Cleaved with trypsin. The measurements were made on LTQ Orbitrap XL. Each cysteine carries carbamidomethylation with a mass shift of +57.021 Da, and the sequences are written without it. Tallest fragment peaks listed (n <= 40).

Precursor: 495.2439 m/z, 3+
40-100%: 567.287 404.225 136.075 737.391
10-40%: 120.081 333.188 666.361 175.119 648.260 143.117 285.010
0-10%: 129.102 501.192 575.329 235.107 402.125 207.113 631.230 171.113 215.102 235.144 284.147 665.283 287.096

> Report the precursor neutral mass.
From (m/z − 1.00728) × 3 we get 1482.710 Da.

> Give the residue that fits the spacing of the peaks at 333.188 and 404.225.
The step is 71.037; alanine (A) has residue mass 71.037 and matches it.

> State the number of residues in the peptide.
Length: 14 residues.

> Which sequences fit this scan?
{"VDGNDFVAVYAASR": "almost certain"}

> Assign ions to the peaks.
175.119 is y1+ | 333.188 is y3+ | 404.225 is y4+ | 567.287 is y5+ | 284.147 is y5++ | 666.361 is y6+ | 737.391 is y7+ | 215.102 is b2+ | 501.192 is b5+ | 648.260 is b6+ | 631.230 is b6-NH3+ | 143.117 is internal VA-CO | 171.113 is internal VA | 207.113 is internal YA-CO | 235.107 is internal YA | 287.096 is internal DGN | 402.125 is internal DGND | 120.081 is imm. F | 136.075 is imm. Y

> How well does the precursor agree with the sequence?
The theoretical m/z is 495.2440, which gives an error of -0.3 ppm.

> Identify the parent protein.
2-oxoisovalerate dehydrogenase subunit alpha (bkdA1, P09060), residues 274 to 287; it is shared, with other genes numbering 13.

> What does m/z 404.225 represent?
The identity of the m/z 404.225 peak is y4+: the last 4 residues (AASR), charge 1+.

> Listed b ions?
b2, b5 and b6.